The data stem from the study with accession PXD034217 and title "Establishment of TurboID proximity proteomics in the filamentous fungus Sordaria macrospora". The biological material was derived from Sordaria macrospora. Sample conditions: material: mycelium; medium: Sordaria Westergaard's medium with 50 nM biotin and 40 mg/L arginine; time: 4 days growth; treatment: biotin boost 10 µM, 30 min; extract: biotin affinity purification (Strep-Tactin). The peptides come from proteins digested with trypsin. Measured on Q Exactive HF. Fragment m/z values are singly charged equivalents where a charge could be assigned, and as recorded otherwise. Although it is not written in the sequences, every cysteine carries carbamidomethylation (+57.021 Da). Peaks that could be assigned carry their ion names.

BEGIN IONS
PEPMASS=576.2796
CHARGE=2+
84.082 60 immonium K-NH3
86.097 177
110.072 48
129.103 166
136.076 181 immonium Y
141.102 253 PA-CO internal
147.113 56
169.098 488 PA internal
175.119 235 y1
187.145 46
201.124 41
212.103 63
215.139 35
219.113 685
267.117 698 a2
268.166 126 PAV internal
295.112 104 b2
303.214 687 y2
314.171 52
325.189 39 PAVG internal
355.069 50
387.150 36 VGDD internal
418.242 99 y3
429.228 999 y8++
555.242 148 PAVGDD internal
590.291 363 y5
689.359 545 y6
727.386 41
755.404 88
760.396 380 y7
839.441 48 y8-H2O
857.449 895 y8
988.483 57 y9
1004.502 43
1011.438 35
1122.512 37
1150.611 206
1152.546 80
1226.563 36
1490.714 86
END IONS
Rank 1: YMPAVGDDKR
Confidence: 99%
Modifications: none; Chemical formula: C49H78N14O16S; Theoretical neutral mass: 1150.5441 Da; Cleavages seen: 8 of 9; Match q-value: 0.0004; From protein: inositol-3-phosphate synthase (SMACR_06543, A0A8S8ZXD5); Precursor neutral mass: 1150.545 Da; Stretches of unproven order: G6-D7